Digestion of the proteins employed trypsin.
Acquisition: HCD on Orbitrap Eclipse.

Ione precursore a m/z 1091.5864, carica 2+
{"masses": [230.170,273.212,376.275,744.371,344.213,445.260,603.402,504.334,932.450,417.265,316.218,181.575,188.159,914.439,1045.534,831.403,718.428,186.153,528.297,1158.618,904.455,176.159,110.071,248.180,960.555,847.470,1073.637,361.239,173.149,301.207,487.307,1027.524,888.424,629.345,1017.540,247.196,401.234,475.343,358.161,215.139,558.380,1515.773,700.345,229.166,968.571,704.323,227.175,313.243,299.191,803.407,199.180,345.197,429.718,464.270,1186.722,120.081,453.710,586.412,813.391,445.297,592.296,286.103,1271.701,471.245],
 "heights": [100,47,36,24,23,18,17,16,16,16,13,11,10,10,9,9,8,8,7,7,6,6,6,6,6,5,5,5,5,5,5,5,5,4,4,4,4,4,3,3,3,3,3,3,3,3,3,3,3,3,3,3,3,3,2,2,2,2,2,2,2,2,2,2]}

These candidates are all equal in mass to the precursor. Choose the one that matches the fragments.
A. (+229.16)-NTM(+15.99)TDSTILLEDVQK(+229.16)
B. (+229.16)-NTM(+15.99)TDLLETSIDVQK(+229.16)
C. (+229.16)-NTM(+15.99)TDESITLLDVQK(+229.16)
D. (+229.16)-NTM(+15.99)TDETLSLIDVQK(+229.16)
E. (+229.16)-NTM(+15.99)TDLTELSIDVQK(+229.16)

A
Matched fragment ions of the b and y series: 11 for A, 7 for B, 7 for C, 7 for D and 7 for E.

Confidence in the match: confident, 99%
Ion assignments: y1 at 376.275; y2 at 504.334; y3 at 603.402; y4 at 718.428; y5 at 847.470; y6 at 960.555; y7 at 1073.637; y8 at 1186.722; b1 at 344.213; b2 at 445.260; b3 at 592.296; y2-NH3 at 487.307; b3-CH4SO at 528.297; b4-CH4SO at 629.345; b5-CH4SO at 744.371; b6-CH4SO at 831.403; b7-CH4SO at 932.450; b8-CH4SO at 1045.534; b9-CH4SO at 1158.618; b10-CH4SO at 1271.701; b12-CH4SO at 1515.773; a1 at 316.218; a2 at 417.265; int. LED at 358.161; int. LLED at 471.245; tag ion at 230.170